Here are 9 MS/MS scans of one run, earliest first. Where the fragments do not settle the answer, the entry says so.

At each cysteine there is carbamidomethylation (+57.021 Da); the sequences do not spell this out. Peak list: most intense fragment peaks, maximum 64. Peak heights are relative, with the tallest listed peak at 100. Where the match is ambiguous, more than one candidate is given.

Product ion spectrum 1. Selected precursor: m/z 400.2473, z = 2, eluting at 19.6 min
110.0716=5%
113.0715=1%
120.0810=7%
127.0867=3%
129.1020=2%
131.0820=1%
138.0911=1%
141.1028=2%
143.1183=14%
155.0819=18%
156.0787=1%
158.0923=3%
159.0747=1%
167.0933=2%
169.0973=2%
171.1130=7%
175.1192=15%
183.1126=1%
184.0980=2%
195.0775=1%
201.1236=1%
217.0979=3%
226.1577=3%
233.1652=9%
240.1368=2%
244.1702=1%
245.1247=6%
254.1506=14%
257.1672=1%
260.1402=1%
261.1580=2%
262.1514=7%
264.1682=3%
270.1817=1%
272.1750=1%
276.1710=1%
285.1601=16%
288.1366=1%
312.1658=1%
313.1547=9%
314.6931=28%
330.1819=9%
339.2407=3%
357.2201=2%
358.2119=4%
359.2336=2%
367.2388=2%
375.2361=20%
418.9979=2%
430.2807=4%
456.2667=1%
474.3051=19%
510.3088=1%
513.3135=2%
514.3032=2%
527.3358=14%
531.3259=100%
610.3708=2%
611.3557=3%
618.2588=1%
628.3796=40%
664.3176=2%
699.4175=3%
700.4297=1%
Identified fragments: 127.0867 int. PG-CO; 141.1028 int. AP-CO; 143.1183 a(2); 155.0819 int. PG; 158.0923 y(1)-NH3; 169.0973 int. AP; 171.1130 b(2); 175.1192 y(1); 183.1126 int. IS-H2O; 201.1236 int. IS; 245.1247 y(2)-NH3; 254.1506 int. PGV; 262.1514 y(2); 270.1817 int. GVI; 314.6931 y(6)²⁺; 358.2119 y(3)-NH3; 375.2361 y(3); 474.3051 y(4); 513.3135 y(5)-H2O; 514.3032 y(5)-NH3; 531.3259 y(5); 610.3708 y(6)-H2O; 611.3557 y(6)-NH3; 628.3796 y(6); 699.4175 y(7)
Leading candidate: VAPGVISR picked at isotope +1
Confidence: confident
Order not shown by the fragments: none

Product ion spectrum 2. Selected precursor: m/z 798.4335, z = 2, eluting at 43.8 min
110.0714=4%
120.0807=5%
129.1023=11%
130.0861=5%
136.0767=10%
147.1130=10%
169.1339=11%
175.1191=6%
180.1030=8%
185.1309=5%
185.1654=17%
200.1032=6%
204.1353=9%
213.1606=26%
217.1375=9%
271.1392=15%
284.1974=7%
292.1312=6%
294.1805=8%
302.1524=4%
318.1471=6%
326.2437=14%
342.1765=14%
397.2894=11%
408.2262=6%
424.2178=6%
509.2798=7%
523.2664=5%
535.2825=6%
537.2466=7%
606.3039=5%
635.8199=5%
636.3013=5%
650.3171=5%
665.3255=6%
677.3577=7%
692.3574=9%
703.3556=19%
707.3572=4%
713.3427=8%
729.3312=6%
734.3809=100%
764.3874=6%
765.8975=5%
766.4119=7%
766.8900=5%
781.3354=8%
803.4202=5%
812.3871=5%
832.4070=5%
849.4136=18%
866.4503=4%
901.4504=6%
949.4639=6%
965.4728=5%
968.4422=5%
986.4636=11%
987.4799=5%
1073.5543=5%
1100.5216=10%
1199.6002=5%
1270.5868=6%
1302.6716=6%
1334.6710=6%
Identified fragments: 110.0714 imm(H); 120.0807 imm(F); 129.1023 y(1)-H2O; 130.0861 y(1)-NH3; 147.1130 y(1); 185.1309 int. LA; 185.1654 a(2); 213.1606 b(2); 284.1974 int. VLA; 294.1805 y(2); 326.2437 b(3); 408.2262 y(3); 509.2798 y(4); 535.2825 b(11)-H2O²⁺; 635.8199 y(12)²⁺; 677.3577 y(6); 692.3574 y(13)²⁺; 734.3809 y(7); 849.4136 y(8); 968.4422 y(9)-H2O; 986.4636 y(9); 1100.5216 y(10); 1199.6002 y(11); 1302.6716 b(13)
Leading candidate: LVLAVNHN[Deamidated]GPATNFK
Confidence: confident
Order not shown by the fragments: L1-V2, P10-A11

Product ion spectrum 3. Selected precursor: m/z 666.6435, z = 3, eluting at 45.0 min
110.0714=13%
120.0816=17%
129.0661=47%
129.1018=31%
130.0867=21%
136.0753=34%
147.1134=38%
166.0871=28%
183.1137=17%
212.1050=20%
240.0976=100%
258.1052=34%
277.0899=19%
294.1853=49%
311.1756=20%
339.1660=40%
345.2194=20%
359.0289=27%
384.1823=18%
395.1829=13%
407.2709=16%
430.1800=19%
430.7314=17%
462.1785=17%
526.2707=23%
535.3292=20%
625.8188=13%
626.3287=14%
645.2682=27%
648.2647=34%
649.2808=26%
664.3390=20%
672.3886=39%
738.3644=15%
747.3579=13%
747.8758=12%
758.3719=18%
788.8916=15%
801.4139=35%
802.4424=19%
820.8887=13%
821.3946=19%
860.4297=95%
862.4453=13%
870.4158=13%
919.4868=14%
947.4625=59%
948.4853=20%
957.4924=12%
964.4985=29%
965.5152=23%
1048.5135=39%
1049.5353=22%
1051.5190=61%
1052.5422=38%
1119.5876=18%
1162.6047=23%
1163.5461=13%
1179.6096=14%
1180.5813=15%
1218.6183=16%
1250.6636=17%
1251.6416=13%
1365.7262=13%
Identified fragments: 110.0714 imm(H); 120.0816 imm(F); 129.1018 y(1)-H2O; 130.0867 y(1)-NH3; 136.0753 imm(Y); 147.1134 y(1); 240.0976 b(2)-H2O; 258.1052 b(2); 277.0899 int. M[Oxidation]E; 294.1853 y(2); 339.1660 b(3)-H2O; 407.2709 y(3); 430.1800 int. YEH; 526.2707 y(8)²⁺; 535.3292 y(4); 625.8188 y(10)²⁺; 672.3886 y(5); 738.3644 y(12)-H2O²⁺; 747.3579 y(12)²⁺; 801.4139 y(6); 820.8887 y(13)²⁺; 821.3946 y(13)²⁺ 13C; 870.4158 y(14)²⁺; 947.4625 y(7)-NH3; 964.4985 y(7); 1051.5190 y(8); 1179.6096 y(9)
Leading candidate: EQVM[Oxidation]ENAQSYEHQIFK picked at isotope +1
Confidence: confident
Order not shown by the fragments: E1-Q2, E5-N6

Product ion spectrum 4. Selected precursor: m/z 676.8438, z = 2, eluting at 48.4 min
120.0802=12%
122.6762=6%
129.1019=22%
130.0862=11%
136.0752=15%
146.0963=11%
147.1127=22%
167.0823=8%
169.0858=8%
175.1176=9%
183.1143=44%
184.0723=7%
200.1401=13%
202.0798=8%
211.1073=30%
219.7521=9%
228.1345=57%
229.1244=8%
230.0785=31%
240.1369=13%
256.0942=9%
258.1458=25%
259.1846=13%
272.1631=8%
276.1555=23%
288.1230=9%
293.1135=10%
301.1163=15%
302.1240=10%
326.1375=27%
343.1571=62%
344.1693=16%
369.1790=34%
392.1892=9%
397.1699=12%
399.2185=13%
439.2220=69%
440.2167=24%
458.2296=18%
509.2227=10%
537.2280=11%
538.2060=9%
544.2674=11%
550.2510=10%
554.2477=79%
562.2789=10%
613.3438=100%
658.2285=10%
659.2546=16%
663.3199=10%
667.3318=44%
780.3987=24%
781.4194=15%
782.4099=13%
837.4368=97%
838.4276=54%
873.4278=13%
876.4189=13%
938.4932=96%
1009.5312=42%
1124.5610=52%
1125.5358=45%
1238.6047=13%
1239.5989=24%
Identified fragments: 129.1019 y(1)-H2O; 130.0862 y(1)-NH3; 136.0752 imm(Y); 147.1127 y(1); 200.1401 a(2); 211.1073 b(2)-NH3; 228.1345 b(2); 258.1458 y(2)-H2O; 272.1631 int. TGL; 276.1555 y(2); 293.1135 int. YE; 301.1163 int. NEG; 397.1699 b(4)-NH3; 439.2220 y(3); 537.2280 y(4)-NH3; 554.2477 y(4); 667.3318 y(5); 780.3987 y(6); 781.4194 b(8)-NH3; 837.4368 y(7); 938.4932 y(8); 1124.5610 y(10); 1238.6047 y(11); 1239.5989 y(11) 13C
Leading candidate: LNEGTGLIDYEK picked at isotope +1
Confidence: confident
Order not shown by the fragments: E3-G4

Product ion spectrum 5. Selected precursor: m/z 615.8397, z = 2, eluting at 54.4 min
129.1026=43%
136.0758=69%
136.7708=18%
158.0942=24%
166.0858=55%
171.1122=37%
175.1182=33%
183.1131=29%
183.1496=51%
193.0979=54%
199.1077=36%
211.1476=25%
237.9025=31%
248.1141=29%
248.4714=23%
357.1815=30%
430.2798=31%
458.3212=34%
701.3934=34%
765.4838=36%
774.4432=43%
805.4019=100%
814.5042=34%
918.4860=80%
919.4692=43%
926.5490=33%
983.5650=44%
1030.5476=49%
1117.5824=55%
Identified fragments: 158.0942 y(1)-NH3; 171.1122 a(2); 175.1182 y(1); 199.1077 b(2); 357.1815 y(3)-NH3; 805.4019 y(7); 918.4860 y(8)
Leading candidate: TPLLCAVTQAR picked at isotope +1
Confidence: likely
Alternative assignments: ISTDLQDGLLR, unlikely
Different peptides fit this precursor.

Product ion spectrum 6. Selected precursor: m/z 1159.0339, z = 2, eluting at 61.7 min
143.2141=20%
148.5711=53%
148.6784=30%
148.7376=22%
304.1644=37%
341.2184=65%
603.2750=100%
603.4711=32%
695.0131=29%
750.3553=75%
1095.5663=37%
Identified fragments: 304.1644 y(2); 603.2750 y(5); 750.3553 y(6)
Leading candidate: ATITNMGAEM[Oxidation]GATTSIFPSDER picked at isotope +1
Confidence: possible
Alternative assignments: ATITNM[Oxidation]GAEMGATTSIFPSDER picked at isotope +1, unlikely
Positional isomers that this scan does not fully resolve.

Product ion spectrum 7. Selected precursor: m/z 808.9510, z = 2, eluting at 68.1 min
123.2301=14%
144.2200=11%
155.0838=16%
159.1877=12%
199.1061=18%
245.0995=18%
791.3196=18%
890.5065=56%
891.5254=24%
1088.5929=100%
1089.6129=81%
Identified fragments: 199.1061 int. PT; 890.5065 y(8); 1088.5929 y(10)
Leading candidate: LLGPM[Oxidation]PTPGIAYLTR picked at isotope +1
Confidence: possible

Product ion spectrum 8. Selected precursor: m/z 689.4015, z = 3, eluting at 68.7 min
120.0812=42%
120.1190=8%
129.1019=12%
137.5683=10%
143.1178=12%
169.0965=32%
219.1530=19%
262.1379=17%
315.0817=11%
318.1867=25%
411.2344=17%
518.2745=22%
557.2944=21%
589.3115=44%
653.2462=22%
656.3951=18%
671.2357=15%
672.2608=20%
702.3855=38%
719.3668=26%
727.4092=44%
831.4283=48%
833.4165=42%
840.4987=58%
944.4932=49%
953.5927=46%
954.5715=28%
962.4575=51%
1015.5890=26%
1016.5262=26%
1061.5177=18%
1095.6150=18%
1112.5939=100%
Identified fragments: 169.0965 int. PA; 411.2344 b(4)-H2O; 518.2745 y(4); 589.3115 y(5); 702.3855 y(6); 727.4092 b(7); 831.4283 y(7); 840.4987 b(8); 953.5927 b(9); 1112.5939 y(10)
Leading candidate: KVSNVQAIIPALELANTQR picked at isotope +1
Confidence: probable
Order not shown by the fragments: K1-A7, P10-L12, N16-R19

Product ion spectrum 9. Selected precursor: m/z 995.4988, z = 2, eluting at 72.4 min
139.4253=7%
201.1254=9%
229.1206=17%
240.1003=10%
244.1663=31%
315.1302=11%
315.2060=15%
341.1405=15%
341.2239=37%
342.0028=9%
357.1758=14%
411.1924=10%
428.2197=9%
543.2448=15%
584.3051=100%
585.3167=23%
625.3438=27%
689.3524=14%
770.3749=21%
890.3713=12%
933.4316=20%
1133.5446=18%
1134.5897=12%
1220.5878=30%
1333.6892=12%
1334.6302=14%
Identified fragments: 201.1254 a(2); 229.1206 b(2); 244.1663 y(2); 315.1302 int. QAD; 315.2060 y(3); 357.1758 b(3); 411.1924 b(4)-NH3; 428.2197 b(4); 543.2448 b(5); 584.3051 y(6); 770.3749 y(8); 933.4316 y(9); 1133.5446 y(11); 1220.5878 y(12); 1333.6892 y(13)
Leading candidate: VEQADLLSSIYGEPGDAPK picked at isotope +1
Confidence: confident
Order not shown by the fragments: V1-E2, S9-I10, G12-E13, P14-D16, P18-K19

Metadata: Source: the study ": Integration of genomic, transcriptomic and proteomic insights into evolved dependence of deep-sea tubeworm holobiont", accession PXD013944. Metaproteomic profiling of the symbiont-bearing trophosome of a methane-seep tubeworm, integrated with symbiont genome and holobiont transcriptome data, to study host-symbiont interdependence. Trophosome tissue from three individuals served as replicates; there are no experimental treatment groups. Conditions of this sample: organism: Paraescarpia echinospica with endosymbiont; material: trophosome; setting: deep-sea cold seep. The proteins had been digested by trypsin. Instrument for these spectra: LTQ Orbitrap.